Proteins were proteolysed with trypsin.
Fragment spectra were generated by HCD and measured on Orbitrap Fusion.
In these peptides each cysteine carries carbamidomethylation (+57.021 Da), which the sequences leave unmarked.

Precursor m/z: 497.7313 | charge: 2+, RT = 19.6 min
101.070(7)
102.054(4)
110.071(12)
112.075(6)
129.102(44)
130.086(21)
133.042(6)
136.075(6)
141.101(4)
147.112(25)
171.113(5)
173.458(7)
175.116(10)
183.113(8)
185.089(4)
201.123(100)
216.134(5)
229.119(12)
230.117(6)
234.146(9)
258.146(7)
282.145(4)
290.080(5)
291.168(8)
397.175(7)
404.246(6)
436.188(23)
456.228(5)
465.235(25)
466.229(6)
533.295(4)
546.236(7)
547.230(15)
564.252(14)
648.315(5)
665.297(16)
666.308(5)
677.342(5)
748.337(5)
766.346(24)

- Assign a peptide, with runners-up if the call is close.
  DLTTQCEK (high, 99%)

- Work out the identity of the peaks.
  y1 +K (147.112), y3 +CE (436.188), y4 +Q (564.252), y5 +T (665.297), y6 +T (766.346), b2 +DL (229.119), y1-H2O (129.102), y1-NH3 (130.086), y2-H2O (258.146), y4-H2O (546.236), y6-H2O (748.337), a2 (201.123), int(TQ) (230.117), int(CE) (290.080), imm(Q) (101.070), imm(E) (102.054), imm(C(cam)) (133.042)

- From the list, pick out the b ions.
  b2.

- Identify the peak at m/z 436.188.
  The annotation at m/z 436.188 is y3, which stands for the last 3 residues (CEK), charge 1+.

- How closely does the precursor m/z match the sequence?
  The calculated value is m/z 497.7291, and the resulting error is +4.4 ppm.